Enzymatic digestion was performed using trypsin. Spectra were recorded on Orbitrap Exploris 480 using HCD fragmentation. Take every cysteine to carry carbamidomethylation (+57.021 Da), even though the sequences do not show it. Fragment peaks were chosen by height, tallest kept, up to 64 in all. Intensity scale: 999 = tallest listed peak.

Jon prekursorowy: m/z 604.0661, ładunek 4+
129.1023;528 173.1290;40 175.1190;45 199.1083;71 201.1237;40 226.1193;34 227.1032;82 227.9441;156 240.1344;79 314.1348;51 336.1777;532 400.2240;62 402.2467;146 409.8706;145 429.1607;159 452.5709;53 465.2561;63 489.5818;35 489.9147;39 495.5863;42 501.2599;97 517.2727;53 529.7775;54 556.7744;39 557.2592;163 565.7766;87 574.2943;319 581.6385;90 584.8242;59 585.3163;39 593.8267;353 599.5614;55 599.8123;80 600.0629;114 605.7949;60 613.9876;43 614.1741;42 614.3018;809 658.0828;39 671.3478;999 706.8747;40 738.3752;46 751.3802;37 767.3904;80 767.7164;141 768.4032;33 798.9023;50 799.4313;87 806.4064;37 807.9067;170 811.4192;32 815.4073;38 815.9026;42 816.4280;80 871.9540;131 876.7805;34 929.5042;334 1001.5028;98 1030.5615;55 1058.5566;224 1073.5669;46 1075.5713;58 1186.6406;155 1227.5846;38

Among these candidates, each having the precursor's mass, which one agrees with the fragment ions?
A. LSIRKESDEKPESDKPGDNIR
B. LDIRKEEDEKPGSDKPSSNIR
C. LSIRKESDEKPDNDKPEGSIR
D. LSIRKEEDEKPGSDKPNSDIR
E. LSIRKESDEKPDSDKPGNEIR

A, peptide LSIRKESDEKPESDKPGDNIR. Compare the matched b and y ions: 29 for A, 4 for B, 16 for C, 4 for D and 16 for E.

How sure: 99%
Peak annotations: 175.1190 y1, 402.2467 y3, 517.2727 y4, 574.2943 y5, 671.3478 y6, 336.1777 y6 2+, 400.2240 y7 2+, 1001.5028 y9, 501.2599 y9 2+, 565.7766 y10 2+, 1227.5846 y11, 614.3018 y11 2+, 409.8706 y11 3+, 452.5709 y12 3+, 495.5863 y13 3+, 738.3752 y19 3+, 767.3904 y20 3+, 201.1237 b2, 929.5042 b8, 465.2561 b8 2+, 1058.5566 b9, 529.7775 b9 2+, 1186.6406 b10, 593.8267 b10 2+, 706.8747 b12 2+, 807.9067 b14 2+, 871.9540 b15 2+, 581.6385 b15 3+, 613.9876 b16 3+, 556.7744 y10-H2O 2+, 605.7949 y11-NH3 2+, 584.8242 b10-H2O 2+, 585.3163 b10-NH3 2+, 798.9023 b14-H2O 2+, 173.1290 a2, 1030.5615 a9, 599.5614 precursor-H2O 4+, 599.8123 precursor-NH3 4+, 199.1083 int PE-CO, 227.1032 int PE, 314.1348 int PES, 429.1607 int PESD, 557.2592 int PESDK, 600.0629 precursor-NH3 4+ isotope